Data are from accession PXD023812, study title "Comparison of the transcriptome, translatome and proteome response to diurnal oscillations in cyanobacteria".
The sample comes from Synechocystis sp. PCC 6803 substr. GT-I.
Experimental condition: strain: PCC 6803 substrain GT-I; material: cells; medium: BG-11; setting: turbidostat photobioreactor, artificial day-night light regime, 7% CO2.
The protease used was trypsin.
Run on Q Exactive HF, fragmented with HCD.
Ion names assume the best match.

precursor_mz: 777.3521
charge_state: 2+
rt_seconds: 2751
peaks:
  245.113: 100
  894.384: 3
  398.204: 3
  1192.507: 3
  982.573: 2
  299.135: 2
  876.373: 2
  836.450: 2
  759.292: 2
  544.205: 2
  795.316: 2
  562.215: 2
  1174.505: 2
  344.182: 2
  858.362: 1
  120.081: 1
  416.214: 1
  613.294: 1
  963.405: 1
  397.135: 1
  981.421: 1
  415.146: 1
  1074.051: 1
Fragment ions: 245.113 is y_2, 344.182 is y_3, 795.316 is b_8, 894.384 is b_9, 981.421 is b_10, 415.146 is b_4-18, 562.215 is b_5-18, 876.373 is b_9-18, 963.405 is b_10-18, 1192.507 is b_13-18, 120.081 is F immonium
Leading candidate: ETDSFGSAVSGATVPE 90%
PTMs: none
Chemical formula: C65H100N16O28
Precursor mass error: +0.2 ppm
Bonds covered: 5 of 15
Protein match: Putative ammonium transporter sll0108 (sll0108, P54147)
Residues: 492-507
Organism: Synechocystis sp.
Neutral mass: 1552.690 Da